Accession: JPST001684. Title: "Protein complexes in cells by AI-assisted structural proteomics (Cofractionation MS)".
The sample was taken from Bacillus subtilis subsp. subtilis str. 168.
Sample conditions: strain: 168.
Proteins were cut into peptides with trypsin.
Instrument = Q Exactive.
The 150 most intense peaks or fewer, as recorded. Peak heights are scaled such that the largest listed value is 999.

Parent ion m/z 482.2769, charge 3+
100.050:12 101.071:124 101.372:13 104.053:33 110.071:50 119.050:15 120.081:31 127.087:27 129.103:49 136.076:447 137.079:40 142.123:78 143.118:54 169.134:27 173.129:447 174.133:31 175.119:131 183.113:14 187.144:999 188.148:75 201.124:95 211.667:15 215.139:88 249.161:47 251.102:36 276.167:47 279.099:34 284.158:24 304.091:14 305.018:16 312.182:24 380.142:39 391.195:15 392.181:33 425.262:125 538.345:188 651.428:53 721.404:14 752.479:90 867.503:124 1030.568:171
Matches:
1) TISLYDTIILHR | 0.99
Chemical formula: C66H109N17O19
Calculated monoisotopic mass: 1443.8086 Da
Cleavages seen: 8 of 11
Source protein: Bifunctional oligoribonuclease and PAP phosphatase NrnA (nrnA, O34600)
Location: 8-19
Species: Bacillus subtilis
Neutral mass: 1443.809 Da
Ions assigned:
110.071,immonium H
136.076,immonium Y
137.079,immonium Y iso1
173.129,int. IS-CO
174.133,int. IS-CO iso1
175.119,y_1
183.113,int. IS-H2O
187.144,a_2
188.148,a_2 iso1
201.124,int. IS
215.139,b_2
251.102,int. YD-CO
279.099,int. YD
284.158,b_3-H2O
380.142,int. YDT
392.181,int. LYD
425.262,y_3
538.345,y_4
651.428,y_5
752.479,y_6
867.503,y_7
1030.568,y_8